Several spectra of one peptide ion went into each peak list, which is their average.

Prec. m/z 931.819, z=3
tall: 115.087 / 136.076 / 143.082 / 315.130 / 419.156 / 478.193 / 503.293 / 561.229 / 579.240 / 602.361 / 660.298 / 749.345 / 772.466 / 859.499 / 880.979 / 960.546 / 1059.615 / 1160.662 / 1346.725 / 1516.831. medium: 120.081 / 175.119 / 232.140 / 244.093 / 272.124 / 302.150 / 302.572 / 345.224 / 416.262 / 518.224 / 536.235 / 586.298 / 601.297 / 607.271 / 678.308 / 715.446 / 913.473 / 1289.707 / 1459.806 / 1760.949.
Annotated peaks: y1 +R at 175.119, y2 +G at 232.140, y3 +L at 345.224, y4 +A at 416.262, y5 +S at 503.293, y6 +V at 602.361, y7 +I at 715.446, y8 +G at 772.466, y9 +S at 859.499, y10 +T at 960.546, y11 +V at 1059.615, y12 +T at 1160.662, y13 +E at 1289.707, y14 +G at 1346.725, y15 +L at 1459.806, y16 +G at 1516.831, y18 +PF at 1760.949, y18 2+ at 880.979, b1 +[+43.0058]-V at 143.082, b3 +GD at 315.130, b4 +Y at 478.193, b5 +T at 579.240, b6 +V at 678.308, b7 +A at 749.345, b5-H2O at 561.229, b6-H2O at 660.298, a1 at 115.087, PFG internal at 302.150, PFGLGE internal at 601.297, imm F at 120.081, imm Y at 136.076
Rank 1: [+43.0058]-VGDYTVAIGNPFGLGETVTSGIVSALGR [0.99]
Modifications: carbamylation on the N-terminus; Monoisotopic mass: 2792.4345 Da; Intensity explained: 89%; Cleavages seen: 23 of 27; Protein match: Periplasmic serine endoprotease DegP (degP, P0C0V0); Residues: 186-213; Residues the ladder does not order: G2-D3, I8-N10, P11-F12

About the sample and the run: The material is from Escherichia coli. Frag. method: HCD.